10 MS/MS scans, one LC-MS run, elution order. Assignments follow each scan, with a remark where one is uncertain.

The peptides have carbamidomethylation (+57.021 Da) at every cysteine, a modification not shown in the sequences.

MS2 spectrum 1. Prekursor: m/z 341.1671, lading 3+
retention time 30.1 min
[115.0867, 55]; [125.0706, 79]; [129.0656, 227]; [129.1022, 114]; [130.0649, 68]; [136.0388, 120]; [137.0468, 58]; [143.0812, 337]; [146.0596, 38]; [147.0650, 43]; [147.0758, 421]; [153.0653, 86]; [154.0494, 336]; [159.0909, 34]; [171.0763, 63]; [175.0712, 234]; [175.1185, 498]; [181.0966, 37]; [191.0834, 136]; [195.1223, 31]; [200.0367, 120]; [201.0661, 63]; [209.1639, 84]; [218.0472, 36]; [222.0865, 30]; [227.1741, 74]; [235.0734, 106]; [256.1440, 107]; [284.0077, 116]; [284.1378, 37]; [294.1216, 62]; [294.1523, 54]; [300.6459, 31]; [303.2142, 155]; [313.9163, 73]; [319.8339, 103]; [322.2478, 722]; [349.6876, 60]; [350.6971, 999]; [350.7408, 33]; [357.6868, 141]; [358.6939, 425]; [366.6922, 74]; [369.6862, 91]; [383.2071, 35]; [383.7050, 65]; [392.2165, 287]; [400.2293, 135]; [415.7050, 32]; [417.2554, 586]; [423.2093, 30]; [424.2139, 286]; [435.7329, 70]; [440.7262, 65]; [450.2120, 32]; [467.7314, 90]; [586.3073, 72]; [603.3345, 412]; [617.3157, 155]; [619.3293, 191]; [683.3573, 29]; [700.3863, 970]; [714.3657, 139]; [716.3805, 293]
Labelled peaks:
147.0758  a2+
159.0909  W immonium
175.0712  b2+
175.1185  y1+
235.0734  internal-SM[+15.9949]
256.1440  internal-PW-CO
284.1378  internal-PW
303.2142  y2+
319.8339  prec-CH4SO+++
350.6971  y5++
392.2165  y6-CH4SO++
400.2293  y3-NH3+
415.7050  y6-NH3++
417.2554  y3+
424.2139  y6++
435.7329  y7-CH4SO++
467.7314  y7++
586.3073  y4-NH3+
603.3345  y4+
683.3573  y5-NH3+
700.3863  y5+
Match: SSM[+15.9949]PWNKR
Match probability: 99%
PTMs: oxidation on M3
Molecular formula: C43H68N14O13S
Calculated mass: 1020.4811 Da
Protein's organism: Homo sapiens
Order taken from the database: none

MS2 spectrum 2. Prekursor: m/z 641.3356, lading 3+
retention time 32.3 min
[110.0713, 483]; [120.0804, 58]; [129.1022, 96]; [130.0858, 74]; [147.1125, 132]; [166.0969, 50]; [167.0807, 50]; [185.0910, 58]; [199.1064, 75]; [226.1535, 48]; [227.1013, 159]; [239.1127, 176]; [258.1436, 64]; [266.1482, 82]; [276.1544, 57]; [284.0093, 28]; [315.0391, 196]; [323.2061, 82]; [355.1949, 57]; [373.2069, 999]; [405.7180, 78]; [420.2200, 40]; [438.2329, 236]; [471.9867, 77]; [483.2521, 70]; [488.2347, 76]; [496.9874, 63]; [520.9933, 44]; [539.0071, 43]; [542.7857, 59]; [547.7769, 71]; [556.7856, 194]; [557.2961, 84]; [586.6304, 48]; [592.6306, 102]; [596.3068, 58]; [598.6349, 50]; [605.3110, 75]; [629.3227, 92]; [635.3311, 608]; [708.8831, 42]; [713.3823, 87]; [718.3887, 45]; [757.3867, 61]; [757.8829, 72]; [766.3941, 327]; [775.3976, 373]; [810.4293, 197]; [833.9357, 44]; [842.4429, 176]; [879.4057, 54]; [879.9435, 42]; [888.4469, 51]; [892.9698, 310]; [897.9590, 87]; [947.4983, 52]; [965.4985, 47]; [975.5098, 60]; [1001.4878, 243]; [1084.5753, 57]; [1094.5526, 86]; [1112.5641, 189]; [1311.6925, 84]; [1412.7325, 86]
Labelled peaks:
110.0713  H immonium
120.0804  F immonium
129.1022  y1-H2O+
130.0858  y1-NH3+
147.1125  y1+
199.1064  internal-PT
226.1535  internal-PK
227.1013  internal-PE
239.1127  b2+
258.1436  y2-H2O+
276.1544  y2+
323.2061  internal-PPK
355.1949  y3-H2O+
373.2069  y3+
405.7180  y7++
438.2329  internal-PPKD
483.2521  b8++
488.2347  y4+
547.7769  b9-H2O++
556.7856  b9++
596.3068  b10-H2O++
605.3110  b10++
635.3311  prec-H2O+++
708.8831  b12-H2O++
713.3823  y6+
766.3941  b13-H2O++
775.3976  b13++
810.4293  y7+
833.9357  y14-NH3++
842.4429  y14++
888.4469  b15++
892.9698  y15++
965.4985  b8+
1084.5753  a9+
1094.5526  b9-H2O+
1112.5641  b9+
Match: HTQIRPTMFPPKDPEK
Match probability: 99%
PTMs: none
Molecular formula: C86H136N24O24S
Calculated mass: 1920.9880 Da
Protein's organism: Homo sapiens
Order taken from the database: Q3-M8, P11-K12

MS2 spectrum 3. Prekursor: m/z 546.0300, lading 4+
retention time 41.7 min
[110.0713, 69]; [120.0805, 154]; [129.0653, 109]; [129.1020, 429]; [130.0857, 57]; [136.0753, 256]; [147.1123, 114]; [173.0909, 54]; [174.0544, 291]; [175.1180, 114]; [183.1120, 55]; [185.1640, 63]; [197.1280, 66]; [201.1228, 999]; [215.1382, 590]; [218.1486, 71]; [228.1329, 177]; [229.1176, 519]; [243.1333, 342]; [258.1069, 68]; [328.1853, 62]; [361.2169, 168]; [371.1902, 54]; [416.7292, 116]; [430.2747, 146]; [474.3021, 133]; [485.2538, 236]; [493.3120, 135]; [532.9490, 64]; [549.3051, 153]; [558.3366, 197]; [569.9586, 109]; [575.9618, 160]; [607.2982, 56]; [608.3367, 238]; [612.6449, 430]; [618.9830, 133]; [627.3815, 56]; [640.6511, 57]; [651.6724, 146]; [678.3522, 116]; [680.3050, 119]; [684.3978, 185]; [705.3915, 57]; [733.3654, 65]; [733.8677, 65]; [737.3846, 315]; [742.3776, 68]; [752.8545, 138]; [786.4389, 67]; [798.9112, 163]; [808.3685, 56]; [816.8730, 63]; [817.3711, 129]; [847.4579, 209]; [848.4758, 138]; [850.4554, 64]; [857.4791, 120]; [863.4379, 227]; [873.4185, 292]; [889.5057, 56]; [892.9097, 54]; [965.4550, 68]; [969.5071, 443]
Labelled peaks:
110.0713  H immonium
175.1180  y1+
201.1228  a2+
229.1176  b2+
328.1853  b3+
361.2169  y3+
371.1902  internal-QEL
474.3021  y4+
485.2538  y9++
532.9490  y14+++
549.3051  y10++
575.9618  y15+++
640.6511  b17+++
651.6724  y17+++
678.3522  y12++
733.3654  b13-H2O++
733.8677  b13-H2O++ 13C
798.9112  y14++
863.4379  y15++
969.5071  y9+
Match: DLVQELQEEKPSSSHLVSR
Match probability: 90%
PTMs: none
Molecular formula: C92H153N27O34
Calculated mass: 2180.1073 Da
Protein's organism: Homo sapiens
Order taken from the database: D1-L2, L6-Q7, P11-H15

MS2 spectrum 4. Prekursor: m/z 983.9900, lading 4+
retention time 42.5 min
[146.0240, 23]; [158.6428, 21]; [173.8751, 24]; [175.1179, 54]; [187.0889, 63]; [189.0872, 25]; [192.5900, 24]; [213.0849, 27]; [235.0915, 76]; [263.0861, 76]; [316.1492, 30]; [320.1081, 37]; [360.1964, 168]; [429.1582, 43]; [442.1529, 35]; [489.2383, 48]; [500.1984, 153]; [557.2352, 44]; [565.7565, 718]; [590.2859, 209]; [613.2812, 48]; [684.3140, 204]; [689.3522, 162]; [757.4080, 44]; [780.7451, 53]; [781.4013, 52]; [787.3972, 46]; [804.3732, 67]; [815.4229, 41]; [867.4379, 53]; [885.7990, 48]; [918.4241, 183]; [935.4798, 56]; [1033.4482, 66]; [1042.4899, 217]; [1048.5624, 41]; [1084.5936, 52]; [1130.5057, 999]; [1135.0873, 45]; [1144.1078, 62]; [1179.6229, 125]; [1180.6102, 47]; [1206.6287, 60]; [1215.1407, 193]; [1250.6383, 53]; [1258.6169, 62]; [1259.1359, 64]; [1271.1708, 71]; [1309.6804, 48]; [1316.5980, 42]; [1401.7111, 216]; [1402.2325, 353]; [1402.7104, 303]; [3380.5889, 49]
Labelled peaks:
175.1179  y1+
189.0872  internal-ST
213.0849  internal-PD
235.0915  a2+
263.0861  b2+
316.1492  internal-DVT
320.1081  b3+
360.1964  y3+
442.1529  internal-PDND
489.2383  y4+
557.2352  y10-NH3++
565.7565  y10++
590.2859  y5+
689.3522  y6+
804.3732  y7+
815.4229  b15++
918.4241  y8+
1033.4482  y9+
1130.5057  y10+
1135.0873  b21-H2O++
1144.1078  b21++
1179.6229  b22++
1206.6287  b23-NH3++
1215.1407  b23++
1401.7111  b27++
Match: MMGLEVLGEKKKEGVILTNESAASTGQPDNDVTEGQR picked at isotope +1
Match probability: 90%
PTMs: none
Molecular formula: C163H275N47O61S2
Calculated mass: 3930.9303 Da
Protein's organism: Homo sapiens
Order taken from the database: L4-V15, I16-S21, S24-Q27, G35-Q36

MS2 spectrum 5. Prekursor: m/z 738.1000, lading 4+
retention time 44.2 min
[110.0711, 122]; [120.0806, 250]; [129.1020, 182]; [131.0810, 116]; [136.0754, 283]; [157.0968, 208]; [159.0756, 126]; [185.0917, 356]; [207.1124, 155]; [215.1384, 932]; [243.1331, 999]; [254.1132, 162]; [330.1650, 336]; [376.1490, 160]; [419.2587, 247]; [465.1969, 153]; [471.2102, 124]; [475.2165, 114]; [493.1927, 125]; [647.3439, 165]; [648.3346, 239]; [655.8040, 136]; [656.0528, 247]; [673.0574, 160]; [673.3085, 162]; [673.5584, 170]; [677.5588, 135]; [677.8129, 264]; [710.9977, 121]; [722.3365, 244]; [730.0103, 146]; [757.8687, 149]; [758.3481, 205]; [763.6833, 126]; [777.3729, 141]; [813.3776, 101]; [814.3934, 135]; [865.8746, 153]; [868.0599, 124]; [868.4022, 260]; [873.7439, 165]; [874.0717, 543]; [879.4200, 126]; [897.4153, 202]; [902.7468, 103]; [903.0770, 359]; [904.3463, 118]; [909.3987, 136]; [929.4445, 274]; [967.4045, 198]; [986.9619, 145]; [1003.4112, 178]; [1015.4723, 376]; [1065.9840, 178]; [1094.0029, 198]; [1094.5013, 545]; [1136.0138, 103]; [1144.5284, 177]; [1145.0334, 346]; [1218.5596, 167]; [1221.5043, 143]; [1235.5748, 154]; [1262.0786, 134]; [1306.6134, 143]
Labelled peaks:
110.0711  H immonium
120.0806  F immonium
129.1020  y1-H2O+
131.0810  internal-TG-CO
157.0968  internal-SP-CO
159.0756  internal-TG
185.0917  internal-SP
215.1384  a2+
243.1331  b2+
330.1650  b3+
419.2587  y4+
648.3346  y6+
655.8040  y25++++
656.0528  y25++++ 13C
677.5588  y26++++
677.8129  y26++++ 13C
710.9977  y20+++
722.3365  y13++
730.0103  y21+++
757.8687  y14++
763.6833  y22+++
777.3729  y7+
813.3776  b16-H2O++
814.3934  y15++
874.0717  y25+++
903.0770  y26+++
929.4445  y17++
986.9619  y18++
1015.4723  y19++
1065.9840  y20++
1094.5013  y21++
1136.0138  y22-H2O++
1145.0334  y22++
1218.5596  y23++
1235.5748  y11+
1262.0786  y24++
1306.6134  y12+
Match: LESPSFTGTGDTEIAHATEDLENN[+0.9840]GSKK
Match probability: 85%
Lower-ranked matches: LESPSFTGTGDTEIAHATEDLEN[+0.9840]NGSKK (confidence 5%)
PTMs: deamidation on N24
Molecular formula: C123H193N33O51
Calculated mass: 2948.3523 Da
Protein's organism: Homo sapiens
Order taken from the database: L1-E2, T12-E13, T18-L21, N23-N24, G25-K28

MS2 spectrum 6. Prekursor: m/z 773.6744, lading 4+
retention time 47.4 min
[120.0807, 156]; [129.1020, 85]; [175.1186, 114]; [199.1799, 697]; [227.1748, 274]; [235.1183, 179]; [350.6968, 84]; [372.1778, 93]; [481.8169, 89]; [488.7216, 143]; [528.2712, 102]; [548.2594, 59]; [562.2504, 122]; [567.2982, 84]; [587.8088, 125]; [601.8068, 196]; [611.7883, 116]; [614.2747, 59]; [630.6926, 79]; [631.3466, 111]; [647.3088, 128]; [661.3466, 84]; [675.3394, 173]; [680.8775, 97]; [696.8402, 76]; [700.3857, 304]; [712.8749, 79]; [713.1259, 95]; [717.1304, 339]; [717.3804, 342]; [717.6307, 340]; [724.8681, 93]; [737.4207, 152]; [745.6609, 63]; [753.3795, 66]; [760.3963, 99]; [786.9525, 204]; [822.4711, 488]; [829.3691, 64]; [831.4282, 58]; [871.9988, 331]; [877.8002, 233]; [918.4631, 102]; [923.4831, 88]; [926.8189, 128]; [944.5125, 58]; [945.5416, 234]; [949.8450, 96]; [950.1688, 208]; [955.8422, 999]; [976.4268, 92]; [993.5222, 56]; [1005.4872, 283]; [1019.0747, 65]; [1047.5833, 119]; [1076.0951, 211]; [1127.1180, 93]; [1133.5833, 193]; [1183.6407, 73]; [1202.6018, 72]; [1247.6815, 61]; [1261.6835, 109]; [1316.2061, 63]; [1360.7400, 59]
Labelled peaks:
120.0807  F immonium
175.1186  y1+
199.1799  a2+
227.1748  b2+
235.1183  internal-PH
350.6968  y5++
372.1778  internal-PHH
528.2712  b10++
567.2982  y9++
601.8068  b11++
614.2747  internal-PHHQN
630.6926  y16+++
631.3466  y10++
675.3394  b12++
680.8775  y11++
700.3857  y5+
717.1304  y25++++
717.3804  y25++++ 13C
717.6307  y25++++ 13C2
724.8681  b13++
737.4207  y12++
760.3963  b14++
786.9525  y13++
822.4711  y14++
831.4282  y6+
871.9988  y15++
877.8002  y23+++
918.4631  y7+
923.4831  y24+++
945.5416  y16++
955.8422  y25+++
993.5222  y26+++
1005.4872  y8+
1019.0747  y17++
1047.5833  y18++
1076.0951  y19++
1133.5833  y9+
1183.6407  y21++
1202.6018  b11+
1247.6815  y22++
1261.6835  y10+
1316.2061  y23++
1360.7400  y11+
Match: ILPHHQNTGGFFVAVLVKKSSMPWNKR
Match probability: 99%
PTMs: none
Molecular formula: C143H223N41O34S
Calculated mass: 3090.6702 Da
Protein's organism: Homo sapiens
Order taken from the database: N7-T8, P23-K26

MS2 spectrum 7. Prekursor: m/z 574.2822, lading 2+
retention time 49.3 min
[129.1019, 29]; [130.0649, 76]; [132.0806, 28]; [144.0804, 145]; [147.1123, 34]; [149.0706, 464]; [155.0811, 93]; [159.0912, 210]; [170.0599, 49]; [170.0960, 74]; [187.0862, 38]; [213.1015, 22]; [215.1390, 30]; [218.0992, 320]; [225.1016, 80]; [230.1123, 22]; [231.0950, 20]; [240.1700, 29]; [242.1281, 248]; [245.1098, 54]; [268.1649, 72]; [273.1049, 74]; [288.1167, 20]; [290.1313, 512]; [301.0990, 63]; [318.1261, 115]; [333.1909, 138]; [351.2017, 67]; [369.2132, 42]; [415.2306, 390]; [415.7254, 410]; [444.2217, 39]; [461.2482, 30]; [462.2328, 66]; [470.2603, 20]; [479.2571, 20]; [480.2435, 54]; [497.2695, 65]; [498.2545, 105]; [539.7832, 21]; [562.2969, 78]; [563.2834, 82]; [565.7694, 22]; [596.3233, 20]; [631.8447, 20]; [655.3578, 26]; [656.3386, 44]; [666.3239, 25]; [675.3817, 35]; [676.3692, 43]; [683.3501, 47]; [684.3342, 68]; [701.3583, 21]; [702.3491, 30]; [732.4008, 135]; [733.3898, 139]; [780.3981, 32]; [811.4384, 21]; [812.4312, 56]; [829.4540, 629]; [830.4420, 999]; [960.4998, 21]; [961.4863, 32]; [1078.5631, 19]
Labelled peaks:
129.1019  y1-H2O+
147.1123  y1+
155.0811  internal-PG
159.0912  W immonium
215.1390  internal-IT
268.1649  internal-PGI
290.1313  a2+
318.1261  b2+
333.1909  y2+
369.2132  internal-PGIT
415.7254  y7++
444.2217  y3-H2O+
462.2328  y3+
498.2545  internal-PGITQ[+0.9840]
563.2834  y4+
565.7694  prec-NH3++
676.3692  y5+
684.3342  internal-PGITQ[+0.9840]W
733.3898  y6+
812.4312  y7-H2O+
830.4420  y7+
961.4863  y8+
Match: WMPGITQ[+0.9840]WK
Match probability: 99%
PTMs: deamidation on Q7
Molecular formula: C55H78N12O13S
Calculated mass: 1146.5532 Da
Protein's organism: Homo sapiens
Order taken from the database: none

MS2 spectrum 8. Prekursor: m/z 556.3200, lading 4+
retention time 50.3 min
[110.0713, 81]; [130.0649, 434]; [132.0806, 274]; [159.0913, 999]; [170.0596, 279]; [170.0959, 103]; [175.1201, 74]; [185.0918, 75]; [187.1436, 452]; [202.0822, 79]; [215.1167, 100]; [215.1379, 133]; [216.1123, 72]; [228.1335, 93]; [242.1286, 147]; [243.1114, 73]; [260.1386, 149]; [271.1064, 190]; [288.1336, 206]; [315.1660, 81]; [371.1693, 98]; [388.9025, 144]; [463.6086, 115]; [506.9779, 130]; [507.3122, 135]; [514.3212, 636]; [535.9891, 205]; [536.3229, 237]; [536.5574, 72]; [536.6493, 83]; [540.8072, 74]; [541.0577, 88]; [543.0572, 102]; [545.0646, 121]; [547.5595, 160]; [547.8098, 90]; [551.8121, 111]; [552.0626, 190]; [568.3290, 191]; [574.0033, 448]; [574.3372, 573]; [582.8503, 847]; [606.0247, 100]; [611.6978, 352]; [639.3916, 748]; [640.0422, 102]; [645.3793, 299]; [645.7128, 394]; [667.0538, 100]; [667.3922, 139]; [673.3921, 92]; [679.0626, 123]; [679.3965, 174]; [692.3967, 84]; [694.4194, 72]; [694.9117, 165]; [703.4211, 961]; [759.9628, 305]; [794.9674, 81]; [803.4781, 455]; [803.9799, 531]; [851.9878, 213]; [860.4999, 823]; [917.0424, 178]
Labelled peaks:
110.0713  H immonium
159.0913  W immonium
175.1201  y1+
187.1436  internal-TL-CO
202.0822  internal-NS
215.1379  internal-TL
228.1335  internal-LN
260.1386  a2+
288.1336  b2+
315.1660  internal-LNS
371.1693  b3-H2O+
388.9025  y10+++
506.9779  y13+++
507.3122  y13+++ 13C
514.3212  y9++
535.9891  y14+++
536.3229  y14+++ 13C
551.8121  prec-NH3++++
552.0626  prec-NH3++++ 13C
574.0033  y15+++
574.3372  y10-NH3++
582.8503  y10++
611.6978  y16+++
639.3916  y11++
645.3793  y17+++
645.7128  y17+++ 13C
679.0626  y18+++
679.3965  y18+++ 13C
694.4194  y12-H2O++
694.9117  y12-NH3++
703.4211  y12++
759.9628  y13++
794.9674  y14-NH3++
803.4781  y14++
803.9799  y14++ 13C
851.9878  y15-NH3++
860.4999  y15++
917.0424  y16++
Match: WTTLNSLQLHGLQLRIATR picked at isotope +1
Match probability: 90%
PTMs: none
Molecular formula: C99H165N31O27
Calculated mass: 2220.2491 Da
Protein's organism: Homo sapiens
Order taken from the database: G11-T18

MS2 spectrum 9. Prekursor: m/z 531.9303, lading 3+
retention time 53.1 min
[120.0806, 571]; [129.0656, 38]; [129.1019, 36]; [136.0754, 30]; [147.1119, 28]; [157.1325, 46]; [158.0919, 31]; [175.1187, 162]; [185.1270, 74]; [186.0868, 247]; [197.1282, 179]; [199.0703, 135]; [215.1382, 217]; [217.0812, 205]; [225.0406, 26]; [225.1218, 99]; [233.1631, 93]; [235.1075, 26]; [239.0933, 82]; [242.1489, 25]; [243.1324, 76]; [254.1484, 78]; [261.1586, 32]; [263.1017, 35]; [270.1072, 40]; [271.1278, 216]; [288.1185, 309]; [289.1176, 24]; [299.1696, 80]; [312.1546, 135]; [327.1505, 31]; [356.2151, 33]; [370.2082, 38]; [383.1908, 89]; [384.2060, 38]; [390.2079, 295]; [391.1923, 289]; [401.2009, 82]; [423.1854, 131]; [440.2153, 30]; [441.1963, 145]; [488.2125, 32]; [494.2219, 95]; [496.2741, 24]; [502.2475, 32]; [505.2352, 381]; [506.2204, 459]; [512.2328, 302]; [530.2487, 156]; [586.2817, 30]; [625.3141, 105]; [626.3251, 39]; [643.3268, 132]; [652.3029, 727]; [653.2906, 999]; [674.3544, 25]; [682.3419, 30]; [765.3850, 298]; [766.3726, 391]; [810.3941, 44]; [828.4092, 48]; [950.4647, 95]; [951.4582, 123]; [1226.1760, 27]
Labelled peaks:
120.0806  F immonium
157.1325  internal-AL-CO
158.0919  y1-NH3+
175.1187  y1+
185.1270  internal-AL
186.0868  internal-GQ
199.0703  internal-SE-H2O
215.1382  a2+
217.0812  internal-SE
225.1218  b2-H2O+
233.1631  internal-IF-CO
235.1075  internal-FD-CO
242.1489  internal-QI
243.1324  b2+
261.1586  internal-IF
263.1017  internal-FD
270.1072  internal-SEA-H2O
288.1185  internal-SEA
299.1696  internal-LGQ
312.1546  b3-H2O+
327.1505  y5++
370.2082  internal-ALGQ
391.1923  y3+
401.2009  internal-LSEA
441.1963  b4-H2O+
488.2125  y4-H2O+
502.2475  a5+
506.2204  y4+
512.2328  b5-H2O+
530.2487  b5+
625.3141  b6-H2O+
643.3268  b6+
653.2906  y5+
682.3419  b7-H2O+
766.3726  y6+
810.3941  b8-H2O+
828.4092  b8+
951.4582  y8+
Match: ELSEALGQIFDSQ[+0.9840]R
Match probability: 85%
Lower-ranked matches: ELSEALGQIFDSQR picked at isotope +1 (confidence 10%)
PTMs: deamidation on Q13
Molecular formula: C68H108N18O26
Calculated mass: 1592.7682 Da
Protein's organism: Homo sapiens
Order taken from the database: E1-L2, S3-A5, G7-Q8, S12-Q13

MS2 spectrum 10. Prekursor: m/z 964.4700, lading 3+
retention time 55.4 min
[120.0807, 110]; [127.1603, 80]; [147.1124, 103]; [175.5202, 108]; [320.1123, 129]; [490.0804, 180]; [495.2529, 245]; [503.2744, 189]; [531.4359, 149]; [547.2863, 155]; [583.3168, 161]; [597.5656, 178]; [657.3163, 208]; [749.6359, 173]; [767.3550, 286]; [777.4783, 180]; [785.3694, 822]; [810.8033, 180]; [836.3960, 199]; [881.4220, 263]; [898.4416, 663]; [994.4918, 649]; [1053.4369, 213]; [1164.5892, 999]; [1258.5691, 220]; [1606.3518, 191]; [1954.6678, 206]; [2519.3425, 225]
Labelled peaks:
120.0807  F immonium
147.1124  y1+
495.2529  y4+
657.3163  b11++
767.3550  y7+
785.3694  b6+
881.4220  y8+
898.4416  b7+
994.4918  y9+
1164.5892  y11+
Match: HWTNFVITENAN[+0.9840]DAIGILNNSASFNK
Match probability: 70%
Lower-ranked matches: HWTNFVITENANDAIGILNNSASFNK picked at isotope +1 (confidence 10%); HWTNFVITEN[+0.9840]ANDAIGILNNSASFNK (confidence 10%)
Protein's organism: Homo sapiens

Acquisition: Species of origin: Homo sapiens. The protein sample was treated with trypsin for digestion. The technique used to fragment the peptides was HCD.